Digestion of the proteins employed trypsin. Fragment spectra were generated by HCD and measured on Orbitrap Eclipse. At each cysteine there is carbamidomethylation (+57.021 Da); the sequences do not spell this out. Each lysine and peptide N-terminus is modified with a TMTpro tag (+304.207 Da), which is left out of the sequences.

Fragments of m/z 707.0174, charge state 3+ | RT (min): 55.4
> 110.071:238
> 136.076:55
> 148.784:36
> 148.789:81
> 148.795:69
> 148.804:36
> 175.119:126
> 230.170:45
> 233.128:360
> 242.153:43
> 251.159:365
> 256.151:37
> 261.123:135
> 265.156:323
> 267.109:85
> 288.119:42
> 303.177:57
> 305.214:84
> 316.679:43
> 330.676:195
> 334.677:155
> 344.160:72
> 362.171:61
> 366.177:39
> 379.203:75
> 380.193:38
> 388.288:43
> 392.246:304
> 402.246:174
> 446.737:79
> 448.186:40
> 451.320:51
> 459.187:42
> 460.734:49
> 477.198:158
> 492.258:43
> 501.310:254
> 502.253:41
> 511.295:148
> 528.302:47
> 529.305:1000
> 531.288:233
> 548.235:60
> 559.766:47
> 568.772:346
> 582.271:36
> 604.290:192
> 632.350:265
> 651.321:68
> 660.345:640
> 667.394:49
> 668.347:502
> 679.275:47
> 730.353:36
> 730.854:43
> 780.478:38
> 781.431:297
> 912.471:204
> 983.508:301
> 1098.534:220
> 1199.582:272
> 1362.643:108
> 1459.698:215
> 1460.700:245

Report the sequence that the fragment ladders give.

Given a precursor m/z of 707.0174 and a charge of 3+, the neutral mass equals 2118.030 Da.

For the y series, read from the C-terminus and start from water plus a proton (19.018):
y1 175.119: +156.101 = R
y2 303.177: +128.058 = Q
y3 402.246: +99.069 = V
y4 531.288: +129.042 = E
y5 668.347: +137.059 = H
y6 781.431: +113.084 = L/I
y7 912.471: +131.040 = M
y8 983.508: +71.037 = A
y9 1098.534: +115.026 = D
y10 1199.582: +101.048 = T
y11 1362.643: +163.061 = Y
y12 1459.698: +97.055 = P
Last y -> MH+ (whole peptide): 659.34 = a stretch of undetermined residues

Starting from a proton (1.007), the b series reads from the N-terminus:
b1 392.246: +391.239 = S with the terminal +304.21
b2 529.305: +137.059 = H
b3 660.345: +131.040 = M

SHMPYTDAMIHEVQR is the matched peptide, and its calculated mass is 2118.031 Da. Telling L from I takes more than these masses.

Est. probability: 99%
Fragment annotation:
110.07	H immonium
136.08	Y immonium
175.12	y1
233.13	internal PY-28
256.15	b2-18^2
261.12	internal PY
265.16	b2^2
267.11	internal HE
288.12	internal TDA
303.18	y2
305.21	intact tag
330.68	b3^2
334.68	y5^2
344.16	internal PYT-18
362.17	internal PYT
366.18	internal HEV
379.20	b4^2
380.19	internal IHE
392.25	b1
402.25	y3
460.73	b5^2
477.20	internal PYTD
492.26	y8^2
501.31	a2
502.25	b6-18^2
511.30	b2-18
529.31	b2
531.29	y4
548.24	internal PYTDA
559.77	b7-18^2
568.77	b7^2
604.29	b8^2
632.35	a3
651.32	y5-17
660.35	b3
668.35	y5
679.28	internal PYTDAM
730.35	y12^2
730.85	y12^2 M+1
781.43	y6
912.47	y7
983.51	y8
1098.53	y9
1199.58	y10
1362.64	y11
1459.70	y12
1460.70	y12 M+1